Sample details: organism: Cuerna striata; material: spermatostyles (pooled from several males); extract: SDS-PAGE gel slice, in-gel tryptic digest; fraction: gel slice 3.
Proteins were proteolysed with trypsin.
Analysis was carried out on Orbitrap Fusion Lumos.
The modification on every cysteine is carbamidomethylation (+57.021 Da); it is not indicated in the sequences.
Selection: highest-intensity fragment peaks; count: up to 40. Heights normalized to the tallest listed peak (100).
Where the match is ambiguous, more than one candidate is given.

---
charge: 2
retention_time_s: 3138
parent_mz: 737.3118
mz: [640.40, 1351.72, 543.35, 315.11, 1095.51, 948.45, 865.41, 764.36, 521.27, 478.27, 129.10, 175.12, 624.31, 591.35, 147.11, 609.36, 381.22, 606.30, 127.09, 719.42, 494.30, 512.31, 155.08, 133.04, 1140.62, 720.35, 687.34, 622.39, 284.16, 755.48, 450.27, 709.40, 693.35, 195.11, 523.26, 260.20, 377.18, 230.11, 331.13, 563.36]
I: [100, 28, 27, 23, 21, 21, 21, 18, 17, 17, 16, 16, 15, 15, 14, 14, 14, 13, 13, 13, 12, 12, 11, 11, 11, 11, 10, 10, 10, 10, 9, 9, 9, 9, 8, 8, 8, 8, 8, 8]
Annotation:
y1: 147.11
y2: 260.20
y7: 764.36
y8: 865.41
b2: 155.08
b3: 315.11
y1-H2O: 129.10
y9-CH4SO: 948.45
y10-CH4SO: 1095.51
a2: 127.09
immonium C(cam): 133.04
Candidates, best first: {"GPCFM[+15.9949]TGGECTLK": 0.99}
Modified residues: oxidation on M5 | Molecular formula: C60H96N16O21S3 | Precursor mass error: -0.5 ppm | Backbone bonds with an ion: 6 of 12 | Protein match: Cilia- and flagella-associated protein 52 (g.14670, A0A1B6GZ07) | Residues: 168-180 | Observed mass: 1472.609 Da | Order not fixed by the main ion series: G1-P2, F4-M5, G7-T11